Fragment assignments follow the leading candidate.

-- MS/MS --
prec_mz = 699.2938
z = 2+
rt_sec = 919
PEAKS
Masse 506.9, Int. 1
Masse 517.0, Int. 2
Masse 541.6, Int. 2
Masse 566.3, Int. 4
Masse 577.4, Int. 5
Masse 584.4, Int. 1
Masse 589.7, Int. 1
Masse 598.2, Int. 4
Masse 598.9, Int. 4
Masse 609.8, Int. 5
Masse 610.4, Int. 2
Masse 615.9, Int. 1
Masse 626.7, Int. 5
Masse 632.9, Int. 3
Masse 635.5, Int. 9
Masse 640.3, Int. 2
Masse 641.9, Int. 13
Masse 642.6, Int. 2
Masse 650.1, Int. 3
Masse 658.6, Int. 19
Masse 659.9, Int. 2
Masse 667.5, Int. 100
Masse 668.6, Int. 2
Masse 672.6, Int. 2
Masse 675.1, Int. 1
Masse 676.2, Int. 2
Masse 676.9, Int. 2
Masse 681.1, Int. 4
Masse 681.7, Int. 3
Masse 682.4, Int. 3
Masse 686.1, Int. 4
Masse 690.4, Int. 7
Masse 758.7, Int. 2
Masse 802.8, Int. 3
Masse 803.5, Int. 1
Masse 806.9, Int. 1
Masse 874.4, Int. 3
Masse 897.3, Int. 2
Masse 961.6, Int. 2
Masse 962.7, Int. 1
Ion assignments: 874.4 -> y7, 641.9 -> y11++, 690.4 -> precursor-H2O++
Rank 1: DSSM[+15.9949]SAYMM[+15.9949]SKK, probability 50%; or DSSM[+15.9949]SAYM[+15.9949]MSKK, probability 50%
Same sequence; the site is what is uncertain.
Protein match: Heat shock protein 83 (Tb10.26.1080, Q389P1)
Residues: 596-607
Protein's organism: Trypanosoma brucei

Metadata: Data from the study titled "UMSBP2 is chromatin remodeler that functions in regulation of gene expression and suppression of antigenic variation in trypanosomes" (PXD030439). Derived from Trypanosoma brucei. Conditions of this sample: material: cell lysate; treatment: affinity pull-down with TbUMSBP2 bait; extract: high-salt eluate, SDS-PAGE gel band, tryptic digest. Proteins were cut into peptides with trypsin. Spectra from LTQ Orbitrap, fragmentation method CID. Fragments were measured at unit resolution, so match them within 0.5 m/z.